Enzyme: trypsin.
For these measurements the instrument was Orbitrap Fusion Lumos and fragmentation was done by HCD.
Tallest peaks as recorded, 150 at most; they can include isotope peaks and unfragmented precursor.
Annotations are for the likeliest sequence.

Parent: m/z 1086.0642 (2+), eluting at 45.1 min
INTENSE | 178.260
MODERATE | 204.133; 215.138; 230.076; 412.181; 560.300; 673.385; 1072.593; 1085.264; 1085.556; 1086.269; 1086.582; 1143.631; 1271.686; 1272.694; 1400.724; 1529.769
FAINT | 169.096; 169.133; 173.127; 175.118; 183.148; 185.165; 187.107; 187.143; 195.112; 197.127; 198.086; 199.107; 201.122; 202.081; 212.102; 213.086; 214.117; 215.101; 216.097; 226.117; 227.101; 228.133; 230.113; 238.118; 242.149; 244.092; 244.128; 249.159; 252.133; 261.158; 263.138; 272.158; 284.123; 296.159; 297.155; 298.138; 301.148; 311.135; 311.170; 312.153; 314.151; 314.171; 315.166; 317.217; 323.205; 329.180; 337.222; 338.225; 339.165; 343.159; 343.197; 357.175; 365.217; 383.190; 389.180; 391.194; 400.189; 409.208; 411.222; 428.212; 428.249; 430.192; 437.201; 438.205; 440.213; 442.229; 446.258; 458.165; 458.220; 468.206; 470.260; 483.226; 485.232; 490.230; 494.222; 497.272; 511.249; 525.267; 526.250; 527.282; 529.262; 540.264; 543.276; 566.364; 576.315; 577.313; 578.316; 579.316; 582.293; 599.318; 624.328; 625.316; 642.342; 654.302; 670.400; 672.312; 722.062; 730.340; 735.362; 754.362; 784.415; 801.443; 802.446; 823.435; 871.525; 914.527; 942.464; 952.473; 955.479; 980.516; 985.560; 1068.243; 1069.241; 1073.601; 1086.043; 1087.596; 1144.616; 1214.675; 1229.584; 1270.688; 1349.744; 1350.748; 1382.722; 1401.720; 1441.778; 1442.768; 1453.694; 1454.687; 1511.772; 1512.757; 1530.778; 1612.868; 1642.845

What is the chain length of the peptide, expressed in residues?
It contains 21 residues.

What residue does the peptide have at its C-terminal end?
Lysine, symbol K.

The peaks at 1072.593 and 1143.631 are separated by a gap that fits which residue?
A gap of 71.038 fits alanine (A), residue mass 71.037.

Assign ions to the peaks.
204.133 = y2; 317.217 = y3; 446.258 = y4; 560.300 = y5; 673.385 = y6; 801.443 = y7; 914.527 = y8; 985.560 = y9; 1072.593 = y10; 1143.631 = y11; 1214.675 = y12; 1271.686 = y13; 1400.724 = y14; 1529.769 = y15; 1642.845 = y16; 215.101 = b2; 314.171 = b3; 428.212 = b4; 529.262 = b5; 642.342 = b6; 428.249 = y4-H2O; 543.276 = y5-NH3; 784.415 = y7-NH3; 599.318 = y12-NH3²⁺; 1382.722 = y14-H2O; 1511.772 = y15-H2O; 1512.757 = y15-NH3; 296.159 = b3-H2O; 511.249 = b5-H2O; 624.328 = b6-H2O; 625.316 = b6-NH3; 754.362 = b7-NH3; 187.107 = a2; 212.102 = int. AAS-H2O; 230.113 = int. AAS; 272.158 = int. SAL; 297.155 = int. VNT-H2O; 301.148 = int. AASA; 311.170 = int. NTL-H2O; 315.166 = int. VNT; 329.180 = int. NTL; 339.165 = int. LNE-H2O; 343.197 = int. ASAL; 357.175 = int. LNE; 430.192 = int. DVNT; 458.220 = int. NTLE; 470.260 = int. LNEI; 485.232 = int. QLNE; 802.446 = y7 M+1; 1073.601 = y10 M+1; 1272.694 = y13 M+1; 1401.720 = y14 M+1; 1530.778 = y15 M+1

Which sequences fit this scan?
VDVNTLEEGAASALQLNEIGK
Certainty: 99%

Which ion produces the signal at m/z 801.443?
m/z 801.443 is due to y7, that is, the last 7 residues (QLNEIGK), charge 1+.

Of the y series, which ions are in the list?
y2, y3, y4, y5, y6, y7, y8, y9, y10, y11, y12, y13, y14, y15 and y16.

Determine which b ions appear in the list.
b2, b3, b4, b5 and b6.

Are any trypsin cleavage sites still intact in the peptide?
Count: 0.